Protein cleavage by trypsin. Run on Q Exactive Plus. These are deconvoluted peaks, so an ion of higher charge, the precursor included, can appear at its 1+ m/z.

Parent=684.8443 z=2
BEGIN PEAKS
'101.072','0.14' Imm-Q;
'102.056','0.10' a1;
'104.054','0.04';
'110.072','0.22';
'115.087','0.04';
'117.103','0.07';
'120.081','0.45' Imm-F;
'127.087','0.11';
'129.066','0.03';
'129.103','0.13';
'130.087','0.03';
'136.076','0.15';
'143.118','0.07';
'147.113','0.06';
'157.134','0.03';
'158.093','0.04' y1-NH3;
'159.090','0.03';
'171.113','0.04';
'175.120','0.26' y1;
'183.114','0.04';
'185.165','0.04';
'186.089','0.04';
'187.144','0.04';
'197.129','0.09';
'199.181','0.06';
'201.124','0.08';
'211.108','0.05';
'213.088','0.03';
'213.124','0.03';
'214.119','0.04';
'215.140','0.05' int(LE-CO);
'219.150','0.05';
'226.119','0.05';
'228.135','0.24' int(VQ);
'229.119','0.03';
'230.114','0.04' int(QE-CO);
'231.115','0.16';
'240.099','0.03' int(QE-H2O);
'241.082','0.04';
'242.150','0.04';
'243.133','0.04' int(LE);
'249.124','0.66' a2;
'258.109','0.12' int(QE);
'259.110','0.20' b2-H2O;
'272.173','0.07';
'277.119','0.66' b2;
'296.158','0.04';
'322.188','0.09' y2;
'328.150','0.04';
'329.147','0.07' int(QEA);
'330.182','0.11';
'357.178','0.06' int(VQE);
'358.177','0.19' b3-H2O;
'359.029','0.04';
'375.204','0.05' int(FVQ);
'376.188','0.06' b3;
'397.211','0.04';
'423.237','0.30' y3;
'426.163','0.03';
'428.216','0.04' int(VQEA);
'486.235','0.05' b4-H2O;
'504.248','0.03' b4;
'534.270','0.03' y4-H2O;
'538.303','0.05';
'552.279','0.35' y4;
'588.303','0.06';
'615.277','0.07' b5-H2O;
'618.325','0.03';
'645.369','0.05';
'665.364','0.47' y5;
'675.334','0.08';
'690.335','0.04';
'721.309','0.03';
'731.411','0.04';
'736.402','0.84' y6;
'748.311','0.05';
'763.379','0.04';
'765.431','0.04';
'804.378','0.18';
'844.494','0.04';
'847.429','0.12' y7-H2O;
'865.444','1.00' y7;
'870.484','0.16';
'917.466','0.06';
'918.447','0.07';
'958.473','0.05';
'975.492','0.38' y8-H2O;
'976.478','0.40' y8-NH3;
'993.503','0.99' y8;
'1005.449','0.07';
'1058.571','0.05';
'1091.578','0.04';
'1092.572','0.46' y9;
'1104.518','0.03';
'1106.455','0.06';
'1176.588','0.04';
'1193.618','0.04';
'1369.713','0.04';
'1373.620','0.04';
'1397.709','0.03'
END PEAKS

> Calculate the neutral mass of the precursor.
Result 1367.674 Da; calc: (m/z − 1.00728) × 2.

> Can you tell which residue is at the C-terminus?
Residue: arginine (R).

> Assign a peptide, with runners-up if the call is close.
EFVQEALETFR [99%]

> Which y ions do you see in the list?
y1, y2, y3, y4, y5, y6, y7, y8 and y9.

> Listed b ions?
b2, b3 and b4.

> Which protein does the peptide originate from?
2-oxoadipate dioxygenase/decarboxylase (DP202_05155, A0A330GJQ4), residues 179 to 189 (not unique: other genes encoding it, 10).